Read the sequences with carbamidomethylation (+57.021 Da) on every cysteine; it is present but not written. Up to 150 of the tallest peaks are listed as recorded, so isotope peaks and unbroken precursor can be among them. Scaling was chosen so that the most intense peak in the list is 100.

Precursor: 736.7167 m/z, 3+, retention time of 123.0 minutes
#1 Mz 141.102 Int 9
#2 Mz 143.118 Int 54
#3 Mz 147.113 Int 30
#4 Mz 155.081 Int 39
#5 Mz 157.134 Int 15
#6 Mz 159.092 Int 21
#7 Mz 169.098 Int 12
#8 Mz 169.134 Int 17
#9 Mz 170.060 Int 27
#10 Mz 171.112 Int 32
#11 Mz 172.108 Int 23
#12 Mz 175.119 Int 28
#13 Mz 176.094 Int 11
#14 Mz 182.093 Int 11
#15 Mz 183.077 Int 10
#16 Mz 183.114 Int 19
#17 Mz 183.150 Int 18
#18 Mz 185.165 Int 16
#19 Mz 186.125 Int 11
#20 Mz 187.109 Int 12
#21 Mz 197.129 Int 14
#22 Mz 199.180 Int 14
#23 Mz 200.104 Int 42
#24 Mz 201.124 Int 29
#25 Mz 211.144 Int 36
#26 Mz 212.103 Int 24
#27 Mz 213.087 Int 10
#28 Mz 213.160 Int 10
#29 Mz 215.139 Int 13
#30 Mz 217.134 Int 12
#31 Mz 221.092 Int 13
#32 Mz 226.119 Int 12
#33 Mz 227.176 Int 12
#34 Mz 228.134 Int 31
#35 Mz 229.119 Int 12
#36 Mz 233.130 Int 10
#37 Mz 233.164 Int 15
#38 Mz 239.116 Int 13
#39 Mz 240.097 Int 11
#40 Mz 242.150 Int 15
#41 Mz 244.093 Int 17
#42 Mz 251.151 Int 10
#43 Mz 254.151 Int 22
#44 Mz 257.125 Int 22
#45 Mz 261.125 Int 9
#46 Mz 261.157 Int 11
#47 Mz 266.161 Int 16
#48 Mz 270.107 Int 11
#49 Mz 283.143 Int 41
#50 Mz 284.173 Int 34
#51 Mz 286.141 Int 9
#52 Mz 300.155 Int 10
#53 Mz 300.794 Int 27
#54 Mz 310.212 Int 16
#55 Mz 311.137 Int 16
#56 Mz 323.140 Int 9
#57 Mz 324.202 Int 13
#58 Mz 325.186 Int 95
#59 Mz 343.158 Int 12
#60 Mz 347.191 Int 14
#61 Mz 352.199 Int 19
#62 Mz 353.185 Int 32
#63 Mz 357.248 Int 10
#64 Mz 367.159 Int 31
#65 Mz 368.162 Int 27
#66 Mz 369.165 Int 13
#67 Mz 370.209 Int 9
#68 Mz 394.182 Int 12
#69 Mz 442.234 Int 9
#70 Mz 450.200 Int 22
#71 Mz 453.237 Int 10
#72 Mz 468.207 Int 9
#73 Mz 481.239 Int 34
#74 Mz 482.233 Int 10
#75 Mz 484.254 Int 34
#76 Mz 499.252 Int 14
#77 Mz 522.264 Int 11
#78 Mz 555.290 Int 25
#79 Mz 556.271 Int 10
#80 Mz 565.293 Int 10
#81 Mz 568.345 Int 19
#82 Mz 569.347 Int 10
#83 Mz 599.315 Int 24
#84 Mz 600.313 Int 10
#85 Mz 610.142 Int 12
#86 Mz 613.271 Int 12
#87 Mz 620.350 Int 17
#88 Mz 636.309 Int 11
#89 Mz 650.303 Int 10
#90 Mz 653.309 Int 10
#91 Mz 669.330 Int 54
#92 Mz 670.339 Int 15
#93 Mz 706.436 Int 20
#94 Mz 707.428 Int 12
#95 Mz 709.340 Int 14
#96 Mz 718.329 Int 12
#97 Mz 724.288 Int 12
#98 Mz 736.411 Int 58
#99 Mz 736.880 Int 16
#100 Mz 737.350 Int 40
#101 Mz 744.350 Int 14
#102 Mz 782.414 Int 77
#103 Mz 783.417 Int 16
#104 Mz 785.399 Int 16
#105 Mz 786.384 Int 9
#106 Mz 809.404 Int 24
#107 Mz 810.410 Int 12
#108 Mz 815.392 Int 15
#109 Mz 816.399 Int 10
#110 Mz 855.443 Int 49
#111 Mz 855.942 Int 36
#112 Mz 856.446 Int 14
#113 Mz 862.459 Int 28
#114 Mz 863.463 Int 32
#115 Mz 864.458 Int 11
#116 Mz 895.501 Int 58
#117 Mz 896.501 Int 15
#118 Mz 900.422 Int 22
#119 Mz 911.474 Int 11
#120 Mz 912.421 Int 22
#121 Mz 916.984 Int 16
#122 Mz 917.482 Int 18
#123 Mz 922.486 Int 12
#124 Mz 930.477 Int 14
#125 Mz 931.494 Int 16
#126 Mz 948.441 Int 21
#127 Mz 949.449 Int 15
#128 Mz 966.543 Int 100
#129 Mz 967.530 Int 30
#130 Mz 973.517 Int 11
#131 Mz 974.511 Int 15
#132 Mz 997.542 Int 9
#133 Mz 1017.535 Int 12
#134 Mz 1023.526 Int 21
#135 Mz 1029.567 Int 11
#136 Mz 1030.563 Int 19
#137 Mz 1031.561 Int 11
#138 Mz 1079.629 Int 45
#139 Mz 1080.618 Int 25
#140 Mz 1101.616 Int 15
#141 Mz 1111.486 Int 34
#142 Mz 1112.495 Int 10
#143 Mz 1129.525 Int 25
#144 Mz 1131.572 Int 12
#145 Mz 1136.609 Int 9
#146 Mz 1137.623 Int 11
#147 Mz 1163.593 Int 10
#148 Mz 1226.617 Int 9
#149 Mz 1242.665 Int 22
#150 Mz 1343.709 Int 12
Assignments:
147.113  y1 +K
347.191  y3 +AE
484.254  y4 +H
555.290  y5 +A
669.330  y6 +N
782.414  y7 +L
895.501  y8 +L
966.543  y9 +A
1079.629  y10 +L
1242.665  y11 +Y
1343.709  y12 +T
855.443  y16^2
200.104  b2 +QA
257.125  b3 +G
370.209  b4 +I
499.252  b5 +E
1129.525  b11
931.494  b18^2
182.093  b2-18
183.077  b2-17
239.116  b3-18
240.097  b3-17
352.199  b4-18
353.185  b4-17
481.239  b5-18
482.233  b5-17
636.309  b7-17
948.441  b10-18
1111.486  b11-18
922.486  b18-18^2
172.108  a2
242.150  internal AGI
270.107  internal GPD
300.155  internal GIE
367.159  internal PGPD
394.182  internal NAHA
468.207  internal PGPDT
670.339  y6+i
783.417  y7+i
855.942  y16^2+i
856.446  y16^2+2i
896.501  y8+i
949.449  b10-18+i
1112.495  b11-18+i
Ranking:
#1 QAGIEPGPDTYLALLNAHAEK	0.99
Mods: none; Elemental formula: C98H154N26O32; Calculated monoisotopic mass: 2207.1222 Da; Intensity explained: 37%; Cleavages seen: 15 of 20; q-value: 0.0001; Protein: Leucine-rich PPR motif-containing protein, mitochondrial (Lrpprc, Q5SGE0); Location: 259-279; Measured neutral mass: 2207.128 Da

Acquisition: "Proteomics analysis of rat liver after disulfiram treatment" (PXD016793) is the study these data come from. Species: Rattus norvegicus. Conditions of this sample: strain: Sprague-Dawley; material: liver; treatment: disulfiram; dose: 100 mg/kg body weight; medium: standard diet; time: 12 weeks. Proteolysis was carried out with trypsin. Instrument and fragmentation method: Q Exactive, HCD.